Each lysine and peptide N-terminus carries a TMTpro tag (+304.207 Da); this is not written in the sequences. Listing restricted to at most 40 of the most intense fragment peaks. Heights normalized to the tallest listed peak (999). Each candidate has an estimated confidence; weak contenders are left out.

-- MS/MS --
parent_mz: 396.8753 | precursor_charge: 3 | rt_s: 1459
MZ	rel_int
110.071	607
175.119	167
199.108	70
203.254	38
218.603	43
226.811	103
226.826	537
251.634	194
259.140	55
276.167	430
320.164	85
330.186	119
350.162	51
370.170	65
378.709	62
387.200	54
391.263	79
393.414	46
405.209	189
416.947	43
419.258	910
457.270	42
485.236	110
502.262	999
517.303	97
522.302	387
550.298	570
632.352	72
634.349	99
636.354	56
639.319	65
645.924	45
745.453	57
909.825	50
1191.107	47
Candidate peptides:
#1 NMHPETR | 99%
Modifications: only the fixed ones
Calculated mass: 1187.6042 Da
Mass error: -0.1 ppm
Share of listed intensity explained: 74%
Bond coverage: 6 of 6
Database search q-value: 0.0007
Observed mass: 1187.604 Da
Stretches of unproven order: none
Marked peaks:
H immonium: 110.071
y1+: 175.119
y4++: 251.634
y2-NH3+: 259.140
y2+: 276.167
y5++: 320.164
y3-H2O+: 387.200
a1+: 391.263
y3+: 405.209
b1+: 419.258
y4-NH3+: 485.236
y4+: 502.262
a2+: 522.302
b2+: 550.298
y5+: 639.319

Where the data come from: The sample was digested using trypsin. These spectra were measured on Orbitrap Fusion Lumos.